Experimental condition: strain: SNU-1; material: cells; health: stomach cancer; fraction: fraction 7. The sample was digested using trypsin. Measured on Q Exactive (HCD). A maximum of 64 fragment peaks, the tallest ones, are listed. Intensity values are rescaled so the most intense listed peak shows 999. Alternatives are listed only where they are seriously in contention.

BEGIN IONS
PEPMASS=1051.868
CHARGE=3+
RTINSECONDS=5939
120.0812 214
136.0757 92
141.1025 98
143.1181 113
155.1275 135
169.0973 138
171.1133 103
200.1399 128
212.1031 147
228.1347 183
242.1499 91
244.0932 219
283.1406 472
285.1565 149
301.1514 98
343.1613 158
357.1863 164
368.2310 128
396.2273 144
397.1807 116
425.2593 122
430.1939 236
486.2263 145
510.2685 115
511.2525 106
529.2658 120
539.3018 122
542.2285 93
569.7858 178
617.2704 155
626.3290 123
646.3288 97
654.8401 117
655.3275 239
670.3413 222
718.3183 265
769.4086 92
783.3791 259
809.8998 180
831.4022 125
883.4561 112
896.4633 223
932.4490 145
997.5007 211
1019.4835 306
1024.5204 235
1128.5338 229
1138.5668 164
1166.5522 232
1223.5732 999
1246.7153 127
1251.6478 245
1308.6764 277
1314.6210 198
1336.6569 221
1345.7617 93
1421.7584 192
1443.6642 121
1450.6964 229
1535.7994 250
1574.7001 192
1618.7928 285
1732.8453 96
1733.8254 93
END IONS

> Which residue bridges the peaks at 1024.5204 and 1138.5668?
The spacing of 114.0464 matches asparagine (N), whose residue mass is 114.0429.

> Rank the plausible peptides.
  FQEHLQLQNLGINPANIGFSTLTMESDK(+8): 0.99

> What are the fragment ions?
155.1275,y1
357.1863,y3
486.2263,y4
617.2704,y5
718.3183,y6
831.4022,y7
932.4490,y8
1019.4835,y9
1166.5522,y10
1223.5732,y11
1336.6569,y12
1450.6964,y13
1618.7928,y15
809.8998,y15^2
1732.8453,y16
655.3275,b5
783.3791,b6
896.4633,b7
1024.5204,b8
1138.5668,b9
569.7858,b9^2
1251.6478,b10
626.3290,b10^2
1308.6764,b11
654.8401,b11^2
1421.7584,b12
1535.7994,b13
646.3288,b11-17^2
141.1025,int. PA-28
143.1181,int. LG-28
169.0973,int. PA
171.1133,int. LG
200.1399,int. NL-28
212.1031,int. NP
228.1347,int. NL
242.1499,int. LQ
283.1406,int. NPA
285.1565,int. NLG
396.2273,int. INPA
397.1807,int. NPAN
120.0812,immonium F

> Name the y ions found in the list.
y1, y3, y4, y5, y6, y7, y8, y9, y10, y11, y12, y13, y15 and y16.

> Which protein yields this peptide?
Clathrin heavy chain 1 (CLTC, Q00610), residues 9 to 36.

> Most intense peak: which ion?
The ion y11 accounts for m/z 1223.5732: the last 11 residues (GFSTLTMESDK), charge 1+.

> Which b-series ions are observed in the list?
b5, b6, b7, b8, b9, b10, b11, b12 and b13.